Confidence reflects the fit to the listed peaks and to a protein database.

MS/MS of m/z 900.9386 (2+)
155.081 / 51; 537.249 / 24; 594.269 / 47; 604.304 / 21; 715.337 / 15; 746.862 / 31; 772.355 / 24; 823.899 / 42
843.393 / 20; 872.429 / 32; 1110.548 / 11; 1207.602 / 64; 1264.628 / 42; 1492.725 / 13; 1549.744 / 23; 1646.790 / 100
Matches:
- GPPGPMGPPGLAGPP[+15.9949]GESGR	0.70
- something unlisted	0.30
Neutral mass: 1799.863 Da
Fragment annotation:
155.081  b2
537.249  b6
594.269  b7
604.304  y13²⁺
715.337  y7
746.862  y16²⁺
772.355  y8
823.899  y18²⁺
843.393  y9
872.429  y19²⁺
1110.548  y12
1207.602  y13
1264.628  y14
1492.725  y16
1549.744  y17
1646.790  y18

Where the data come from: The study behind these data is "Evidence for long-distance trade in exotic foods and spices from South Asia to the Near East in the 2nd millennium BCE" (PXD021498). Derived from Homo sapiens. Dental calculus decalcified 5 days in 0.5 M EDTA, low-volume filter-aided sample preparation (FASP) digestion for ancient proteins; LC-MS/MS on ACQUITY UPLC M-Class coupled to Q Exactive. Experimental condition: material: dental calculus; extract: EDTA decalcification, FASP digest. Digested with trypsin. Which instrument? Q Exactive.